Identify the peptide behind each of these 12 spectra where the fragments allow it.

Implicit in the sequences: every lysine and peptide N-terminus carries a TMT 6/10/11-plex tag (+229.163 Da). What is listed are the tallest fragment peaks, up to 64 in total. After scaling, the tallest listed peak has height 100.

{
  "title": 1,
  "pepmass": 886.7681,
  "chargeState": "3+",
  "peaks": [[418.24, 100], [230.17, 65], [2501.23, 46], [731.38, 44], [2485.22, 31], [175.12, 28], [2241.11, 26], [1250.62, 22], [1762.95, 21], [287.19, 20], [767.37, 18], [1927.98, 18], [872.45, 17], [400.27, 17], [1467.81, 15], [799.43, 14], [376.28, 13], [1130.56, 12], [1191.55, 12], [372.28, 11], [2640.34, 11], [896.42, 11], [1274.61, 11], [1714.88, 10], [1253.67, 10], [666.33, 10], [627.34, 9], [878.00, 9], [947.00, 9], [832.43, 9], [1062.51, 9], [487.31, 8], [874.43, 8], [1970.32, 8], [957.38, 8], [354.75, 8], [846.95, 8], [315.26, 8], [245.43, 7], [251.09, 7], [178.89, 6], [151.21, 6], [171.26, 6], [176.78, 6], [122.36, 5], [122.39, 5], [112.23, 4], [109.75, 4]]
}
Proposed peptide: no confident match

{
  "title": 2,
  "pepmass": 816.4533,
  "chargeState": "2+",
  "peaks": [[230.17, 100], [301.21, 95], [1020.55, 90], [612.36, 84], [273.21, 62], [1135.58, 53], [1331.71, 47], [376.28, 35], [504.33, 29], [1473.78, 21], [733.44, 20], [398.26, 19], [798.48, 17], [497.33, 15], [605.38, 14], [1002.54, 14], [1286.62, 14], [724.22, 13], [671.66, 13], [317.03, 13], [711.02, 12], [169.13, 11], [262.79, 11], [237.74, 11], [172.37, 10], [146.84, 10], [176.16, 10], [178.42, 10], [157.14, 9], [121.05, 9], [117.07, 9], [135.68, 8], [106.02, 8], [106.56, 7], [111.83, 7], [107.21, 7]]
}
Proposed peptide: unidentified

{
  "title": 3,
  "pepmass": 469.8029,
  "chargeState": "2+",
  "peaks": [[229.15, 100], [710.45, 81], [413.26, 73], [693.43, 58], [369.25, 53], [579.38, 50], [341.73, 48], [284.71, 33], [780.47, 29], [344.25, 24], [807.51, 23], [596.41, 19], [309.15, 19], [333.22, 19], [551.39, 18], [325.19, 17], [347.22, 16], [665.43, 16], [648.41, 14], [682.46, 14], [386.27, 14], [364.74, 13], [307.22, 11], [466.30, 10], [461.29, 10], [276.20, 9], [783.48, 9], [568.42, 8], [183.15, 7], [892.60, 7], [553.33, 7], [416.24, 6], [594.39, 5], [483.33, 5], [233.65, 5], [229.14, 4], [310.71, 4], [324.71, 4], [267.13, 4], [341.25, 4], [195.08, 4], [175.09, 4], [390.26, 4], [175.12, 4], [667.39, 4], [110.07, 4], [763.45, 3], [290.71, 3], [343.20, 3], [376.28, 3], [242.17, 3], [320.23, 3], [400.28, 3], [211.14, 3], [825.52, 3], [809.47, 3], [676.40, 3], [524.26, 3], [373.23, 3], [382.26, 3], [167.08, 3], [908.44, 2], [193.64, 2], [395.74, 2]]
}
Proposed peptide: not identified

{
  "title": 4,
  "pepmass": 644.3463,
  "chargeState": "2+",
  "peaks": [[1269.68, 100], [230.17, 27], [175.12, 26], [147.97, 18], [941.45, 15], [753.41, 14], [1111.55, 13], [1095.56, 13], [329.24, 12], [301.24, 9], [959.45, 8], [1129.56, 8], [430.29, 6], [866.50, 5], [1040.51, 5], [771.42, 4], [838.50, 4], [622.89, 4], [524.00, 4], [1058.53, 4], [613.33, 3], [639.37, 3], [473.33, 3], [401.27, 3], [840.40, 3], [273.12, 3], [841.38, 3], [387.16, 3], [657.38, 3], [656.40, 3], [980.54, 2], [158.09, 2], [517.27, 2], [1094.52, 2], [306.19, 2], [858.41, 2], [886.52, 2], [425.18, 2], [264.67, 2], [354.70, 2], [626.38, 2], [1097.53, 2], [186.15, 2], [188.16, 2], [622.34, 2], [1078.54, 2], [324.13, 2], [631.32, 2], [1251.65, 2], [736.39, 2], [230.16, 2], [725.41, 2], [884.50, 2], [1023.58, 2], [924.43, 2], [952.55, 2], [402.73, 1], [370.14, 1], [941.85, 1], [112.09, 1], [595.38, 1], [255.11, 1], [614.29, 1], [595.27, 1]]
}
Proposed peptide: VAQENENVR
Confidence: 0.50
Explained peaks: y1+ 175.12 | y4+ 517.27 | y5+ 631.32 | y8+ 959.45 | b1+ 329.24 | b4+ 657.38 | b5+ 771.42 | y1-NH3+ 158.09 | y5-NH3+ 614.29 | y8-H2O+ 941.45 | b4-H2O+ 639.37 | b5-H2O+ 753.41 | b8-H2O+ 1095.56 | a1+ 301.24 | imm. R-NH3 112.09 | cleaved tag 230.17

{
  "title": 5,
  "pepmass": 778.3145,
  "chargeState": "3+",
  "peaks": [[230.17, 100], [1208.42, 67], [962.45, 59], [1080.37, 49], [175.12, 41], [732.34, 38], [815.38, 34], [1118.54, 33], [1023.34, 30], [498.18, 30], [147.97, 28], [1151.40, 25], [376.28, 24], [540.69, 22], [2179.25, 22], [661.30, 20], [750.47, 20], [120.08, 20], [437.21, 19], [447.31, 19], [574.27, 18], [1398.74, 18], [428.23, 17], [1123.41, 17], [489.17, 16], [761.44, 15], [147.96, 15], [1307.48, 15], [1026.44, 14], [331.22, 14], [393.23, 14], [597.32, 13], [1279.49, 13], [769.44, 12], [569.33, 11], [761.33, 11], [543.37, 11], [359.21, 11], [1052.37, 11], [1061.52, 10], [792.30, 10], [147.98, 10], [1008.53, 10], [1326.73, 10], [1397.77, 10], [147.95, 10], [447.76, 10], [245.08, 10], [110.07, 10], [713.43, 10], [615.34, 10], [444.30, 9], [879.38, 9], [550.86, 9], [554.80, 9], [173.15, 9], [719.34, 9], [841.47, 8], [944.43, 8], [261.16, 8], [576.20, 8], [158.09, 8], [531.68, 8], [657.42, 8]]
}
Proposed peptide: no confident match

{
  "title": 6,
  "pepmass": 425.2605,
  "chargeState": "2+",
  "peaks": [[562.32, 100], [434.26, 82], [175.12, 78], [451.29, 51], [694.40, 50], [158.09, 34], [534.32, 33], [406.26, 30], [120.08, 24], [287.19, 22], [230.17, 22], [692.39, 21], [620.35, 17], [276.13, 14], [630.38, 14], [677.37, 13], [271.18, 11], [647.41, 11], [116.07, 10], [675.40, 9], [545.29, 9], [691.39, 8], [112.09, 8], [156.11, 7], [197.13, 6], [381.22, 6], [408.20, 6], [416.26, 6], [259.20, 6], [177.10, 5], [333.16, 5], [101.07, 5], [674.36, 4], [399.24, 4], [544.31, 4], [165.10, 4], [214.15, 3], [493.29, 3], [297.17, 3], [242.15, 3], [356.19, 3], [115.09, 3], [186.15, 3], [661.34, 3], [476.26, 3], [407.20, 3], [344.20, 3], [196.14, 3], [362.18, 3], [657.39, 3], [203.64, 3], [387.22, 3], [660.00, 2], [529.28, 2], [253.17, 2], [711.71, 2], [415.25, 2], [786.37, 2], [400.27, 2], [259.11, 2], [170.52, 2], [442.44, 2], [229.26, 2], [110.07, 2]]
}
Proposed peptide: no confident match

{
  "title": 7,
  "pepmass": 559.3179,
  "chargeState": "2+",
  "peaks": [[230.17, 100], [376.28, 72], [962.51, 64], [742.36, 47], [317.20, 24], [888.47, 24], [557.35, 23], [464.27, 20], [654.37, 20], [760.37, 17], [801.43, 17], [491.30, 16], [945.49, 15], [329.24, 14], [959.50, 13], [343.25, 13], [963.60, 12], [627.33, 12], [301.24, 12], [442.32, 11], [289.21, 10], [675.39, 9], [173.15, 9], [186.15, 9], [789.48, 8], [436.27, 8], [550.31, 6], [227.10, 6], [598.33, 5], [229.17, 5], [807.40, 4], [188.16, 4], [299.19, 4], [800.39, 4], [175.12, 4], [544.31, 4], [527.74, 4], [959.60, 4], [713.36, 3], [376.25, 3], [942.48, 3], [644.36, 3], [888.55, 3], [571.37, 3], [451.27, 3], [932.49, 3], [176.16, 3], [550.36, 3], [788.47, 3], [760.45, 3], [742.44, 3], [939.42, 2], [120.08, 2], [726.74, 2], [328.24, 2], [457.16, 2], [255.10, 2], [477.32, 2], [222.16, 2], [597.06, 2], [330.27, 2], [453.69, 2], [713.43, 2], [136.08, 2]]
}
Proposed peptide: none found

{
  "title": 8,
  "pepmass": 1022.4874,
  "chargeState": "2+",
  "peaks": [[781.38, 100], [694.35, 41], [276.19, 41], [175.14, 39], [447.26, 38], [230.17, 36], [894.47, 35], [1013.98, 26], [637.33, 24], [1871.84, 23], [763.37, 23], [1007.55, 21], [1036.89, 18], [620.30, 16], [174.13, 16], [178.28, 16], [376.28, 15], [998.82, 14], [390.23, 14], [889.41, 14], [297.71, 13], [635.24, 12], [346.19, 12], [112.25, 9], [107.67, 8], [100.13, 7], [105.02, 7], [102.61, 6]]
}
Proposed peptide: unidentified

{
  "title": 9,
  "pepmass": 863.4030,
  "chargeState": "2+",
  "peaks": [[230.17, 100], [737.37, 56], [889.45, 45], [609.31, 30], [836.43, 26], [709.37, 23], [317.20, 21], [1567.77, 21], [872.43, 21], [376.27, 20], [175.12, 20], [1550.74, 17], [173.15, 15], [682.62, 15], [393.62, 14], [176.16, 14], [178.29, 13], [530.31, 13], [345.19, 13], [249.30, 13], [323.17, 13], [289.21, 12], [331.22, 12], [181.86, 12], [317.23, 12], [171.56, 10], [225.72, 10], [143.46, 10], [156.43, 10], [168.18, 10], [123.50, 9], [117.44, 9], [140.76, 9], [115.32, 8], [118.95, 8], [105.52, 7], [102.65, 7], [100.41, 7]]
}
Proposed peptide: not identified

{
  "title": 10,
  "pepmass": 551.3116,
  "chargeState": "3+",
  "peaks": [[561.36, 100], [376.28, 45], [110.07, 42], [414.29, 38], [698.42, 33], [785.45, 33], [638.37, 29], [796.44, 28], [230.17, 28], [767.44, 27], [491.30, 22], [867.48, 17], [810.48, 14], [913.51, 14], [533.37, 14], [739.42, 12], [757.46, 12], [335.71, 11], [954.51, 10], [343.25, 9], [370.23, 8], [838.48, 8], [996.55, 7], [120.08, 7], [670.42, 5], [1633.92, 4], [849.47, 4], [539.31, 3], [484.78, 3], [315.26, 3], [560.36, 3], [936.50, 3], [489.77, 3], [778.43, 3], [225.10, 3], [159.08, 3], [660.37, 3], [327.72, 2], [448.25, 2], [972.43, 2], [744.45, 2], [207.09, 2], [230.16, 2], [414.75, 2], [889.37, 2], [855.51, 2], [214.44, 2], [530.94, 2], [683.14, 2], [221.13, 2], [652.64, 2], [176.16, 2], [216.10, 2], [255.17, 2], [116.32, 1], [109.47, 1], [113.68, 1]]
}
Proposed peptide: unassigned

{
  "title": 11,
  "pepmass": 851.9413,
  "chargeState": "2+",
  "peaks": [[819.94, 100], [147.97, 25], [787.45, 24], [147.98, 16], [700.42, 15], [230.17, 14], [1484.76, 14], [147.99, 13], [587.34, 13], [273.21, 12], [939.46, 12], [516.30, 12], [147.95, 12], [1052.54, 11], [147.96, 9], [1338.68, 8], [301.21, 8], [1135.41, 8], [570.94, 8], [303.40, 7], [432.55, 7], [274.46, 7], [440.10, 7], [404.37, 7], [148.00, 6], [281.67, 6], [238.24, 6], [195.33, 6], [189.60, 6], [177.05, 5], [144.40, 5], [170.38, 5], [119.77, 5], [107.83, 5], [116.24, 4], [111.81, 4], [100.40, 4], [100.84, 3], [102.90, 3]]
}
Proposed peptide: ASGAALSPPGQM[Oxidation]AGSR
Confidence: 0.85
Share of listed intensity explained: 50%
Explained peaks: b1+ 301.21 | b4+ 516.30 | b5+ 587.34 | b6+ 700.42 | b7+ 787.45 | y10-CH4SO+ 939.46 | y15-CH4SO+ 1338.68 | a1+ 273.21 | prec-CH4SO++ 819.94 | cleaved tag 230.17

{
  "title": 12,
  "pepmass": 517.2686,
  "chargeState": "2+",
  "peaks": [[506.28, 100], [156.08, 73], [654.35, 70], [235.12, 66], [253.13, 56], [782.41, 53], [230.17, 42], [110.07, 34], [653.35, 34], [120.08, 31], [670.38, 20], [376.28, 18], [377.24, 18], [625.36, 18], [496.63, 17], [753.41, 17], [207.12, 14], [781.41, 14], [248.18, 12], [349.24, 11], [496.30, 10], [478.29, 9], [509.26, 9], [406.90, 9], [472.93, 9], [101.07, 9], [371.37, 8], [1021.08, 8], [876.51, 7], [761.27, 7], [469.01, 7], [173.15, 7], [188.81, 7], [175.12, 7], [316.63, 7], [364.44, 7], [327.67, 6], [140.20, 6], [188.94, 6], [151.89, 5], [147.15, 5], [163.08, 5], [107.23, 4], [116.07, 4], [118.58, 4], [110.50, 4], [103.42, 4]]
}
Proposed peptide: unidentified

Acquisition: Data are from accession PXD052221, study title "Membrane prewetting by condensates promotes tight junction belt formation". Organism of origin: Canis lupus familiaris. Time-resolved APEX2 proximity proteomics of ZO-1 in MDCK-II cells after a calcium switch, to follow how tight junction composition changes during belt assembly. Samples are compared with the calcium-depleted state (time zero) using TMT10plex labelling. Cleaved with trypsin. Spectra from Orbitrap Fusion Lumos.